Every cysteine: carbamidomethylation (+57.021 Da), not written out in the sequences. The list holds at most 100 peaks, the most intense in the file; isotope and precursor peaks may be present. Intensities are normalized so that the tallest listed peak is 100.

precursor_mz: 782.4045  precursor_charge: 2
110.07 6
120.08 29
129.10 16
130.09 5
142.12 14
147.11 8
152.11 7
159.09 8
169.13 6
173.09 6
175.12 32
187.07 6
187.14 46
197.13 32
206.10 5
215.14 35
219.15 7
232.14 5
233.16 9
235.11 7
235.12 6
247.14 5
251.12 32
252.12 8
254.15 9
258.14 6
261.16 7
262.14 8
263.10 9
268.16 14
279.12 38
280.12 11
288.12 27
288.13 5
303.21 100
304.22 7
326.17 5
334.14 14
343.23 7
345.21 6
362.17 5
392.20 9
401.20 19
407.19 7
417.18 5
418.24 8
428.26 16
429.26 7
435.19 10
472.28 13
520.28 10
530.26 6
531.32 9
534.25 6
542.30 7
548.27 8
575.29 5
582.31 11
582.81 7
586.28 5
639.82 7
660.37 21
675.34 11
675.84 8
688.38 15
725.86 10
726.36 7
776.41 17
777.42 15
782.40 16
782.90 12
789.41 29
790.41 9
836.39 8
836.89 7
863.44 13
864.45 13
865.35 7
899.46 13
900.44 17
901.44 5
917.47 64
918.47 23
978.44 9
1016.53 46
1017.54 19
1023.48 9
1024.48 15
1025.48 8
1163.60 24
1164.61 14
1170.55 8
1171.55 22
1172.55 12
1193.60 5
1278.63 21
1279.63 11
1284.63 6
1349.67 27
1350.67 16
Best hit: LTADFVQEELDKR [very strong]
Modifications: none; Monoisotopic mass: 1562.7940 Da; Backbone bonds with an ion: 12 of 12; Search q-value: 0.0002; Protein's organism: Acetivibrio thermocellus; Measured neutral mass: 1562.794 Da; Residues the ladder does not order: none
Marked peaks: [(120.08, "F immonium"), (173.09, "int. TA"), (175.12, "y1"), (187.07, "int. AD"), (187.14, "a2"), (197.13, "b2-H2O"), (215.14, "b2"), (219.15, "int. FV-CO"), (235.11, "int. DF-CO"), (247.14, "int. FV"), (263.10, "int. DF"), (268.16, "b3-H2O"), (288.12, "int. TAD"), (303.21, "y2"), (304.22, "y2 13C"), (334.14, "int. ADF"), (362.17, "int. DFV"), (401.20, "b4"), (418.24, "y3"), (435.19, "int. TADF"), (520.28, "a5"), (530.26, "b5-H2O"), (531.32, "y4"), (548.27, "b5"), (582.31, "y9++"), (582.81, "y9++ 13C"), (639.82, "y10++"), (660.37, "y5"), (675.34, "y11++"), (675.84, "y11++ 13C"), (725.86, "y12++"), (726.36, "y12++ 13C"), (782.40, "precursor++"), (782.90, "precursor++ 13C"), (789.41, "y6"), (790.41, "y6 13C"), (899.46, "y7-H2O"), (900.44, "y7-NH3"), (901.44, "y7-NH3 13C"), (917.47, "y7"), (918.47, "y7 13C"), (1016.53, "y8"), (1017.54, "y8 13C"), (1163.60, "y9"), (1164.61, "y9 13C"), (1278.63, "y10"), (1279.63, "y10 13C"), (1349.67, "y11"), (1350.67, "y11 13C")]
Further peaks fit a co-eluting peptide: MFIFCSPHNPVGR/2 at m/z 781.37, with y2 232.14, b2 279.12, b3 392.20, y4 428.26, y5 542.30, y7 776.41, y8 863.44, y9 1023.48, y10 1170.55

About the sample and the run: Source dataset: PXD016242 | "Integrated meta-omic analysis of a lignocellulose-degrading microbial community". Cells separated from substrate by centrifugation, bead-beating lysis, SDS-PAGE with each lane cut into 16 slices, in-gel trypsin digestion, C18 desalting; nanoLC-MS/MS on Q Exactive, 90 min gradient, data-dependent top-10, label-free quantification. Digestion: trypsin. MS/MS on Q Exactive, fragmentation by HCD.